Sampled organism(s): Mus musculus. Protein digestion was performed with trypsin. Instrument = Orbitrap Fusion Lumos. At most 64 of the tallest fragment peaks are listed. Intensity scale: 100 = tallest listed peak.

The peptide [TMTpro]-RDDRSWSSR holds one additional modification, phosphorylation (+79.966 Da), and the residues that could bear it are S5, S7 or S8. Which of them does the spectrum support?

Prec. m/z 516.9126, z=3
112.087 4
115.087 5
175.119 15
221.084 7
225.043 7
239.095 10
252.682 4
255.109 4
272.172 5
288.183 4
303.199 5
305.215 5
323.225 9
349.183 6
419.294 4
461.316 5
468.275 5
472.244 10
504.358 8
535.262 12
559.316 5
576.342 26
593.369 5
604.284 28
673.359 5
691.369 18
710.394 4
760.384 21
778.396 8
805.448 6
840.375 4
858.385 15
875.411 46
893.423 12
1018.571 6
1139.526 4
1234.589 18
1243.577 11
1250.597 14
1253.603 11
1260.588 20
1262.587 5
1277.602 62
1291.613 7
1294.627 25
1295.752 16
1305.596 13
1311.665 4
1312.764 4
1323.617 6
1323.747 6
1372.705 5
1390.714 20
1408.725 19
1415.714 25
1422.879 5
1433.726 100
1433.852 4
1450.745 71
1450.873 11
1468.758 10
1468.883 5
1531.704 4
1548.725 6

The observation of y3 at 349.183 and y4 at 535.262 is consistent with S5 and inconsistent with S7. Putting the modification on S5 matches y3 at 349.183 and y4 at 535.262; putting it on S8 does not. Position of the modification: S5. Written out: [TMTpro]-RDDRS[Phospho]WSSR.

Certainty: very high
Fragment ions:
imm. R-NH3: 112.087
y1: 175.119
intact tag: 305.215
y3: 349.183
b1: 461.316
y4: 535.262
b2-NH3: 559.316
b2: 576.342
y5-H3PO4: 604.284
b3-H2O: 673.359
b3: 691.369
y6-H3PO4: 760.384
y7-H3PO4: 875.411
p: 1548.725